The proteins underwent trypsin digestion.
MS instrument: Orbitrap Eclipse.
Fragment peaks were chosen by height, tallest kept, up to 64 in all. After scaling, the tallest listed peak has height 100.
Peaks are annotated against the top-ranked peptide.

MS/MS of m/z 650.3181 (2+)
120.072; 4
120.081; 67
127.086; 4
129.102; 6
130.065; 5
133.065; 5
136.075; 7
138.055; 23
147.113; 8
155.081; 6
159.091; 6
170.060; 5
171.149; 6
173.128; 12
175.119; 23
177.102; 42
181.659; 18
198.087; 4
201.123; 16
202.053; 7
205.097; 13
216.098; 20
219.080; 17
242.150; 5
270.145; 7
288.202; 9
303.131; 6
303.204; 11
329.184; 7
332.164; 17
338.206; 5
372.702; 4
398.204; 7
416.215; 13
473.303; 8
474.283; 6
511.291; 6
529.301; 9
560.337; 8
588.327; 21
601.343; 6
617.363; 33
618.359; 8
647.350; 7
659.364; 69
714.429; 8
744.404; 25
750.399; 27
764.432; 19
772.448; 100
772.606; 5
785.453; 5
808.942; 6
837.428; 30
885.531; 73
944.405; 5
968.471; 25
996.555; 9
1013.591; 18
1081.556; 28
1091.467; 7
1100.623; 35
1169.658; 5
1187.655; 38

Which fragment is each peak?
ion	m/z
y1	175.119
y2	288.202
y6	750.399
y7	837.428
y8	968.471
y9	1081.556
b2	219.080
b3	332.164
b2-CH4SO	155.081
imm. F	120.081

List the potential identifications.
AM[+15.9949]LMSPMSFLR
Assignment confidence: 0.99
Likely also present: ISSQLLANWLR (2+, m/z 650.87): b2 201.123, b4 416.215, y3 474.283, b5 529.301, y4 588.327, y5 659.364, y6 772.448, y7 885.531, y8 1013.591, y9 1100.623, y10 1187.655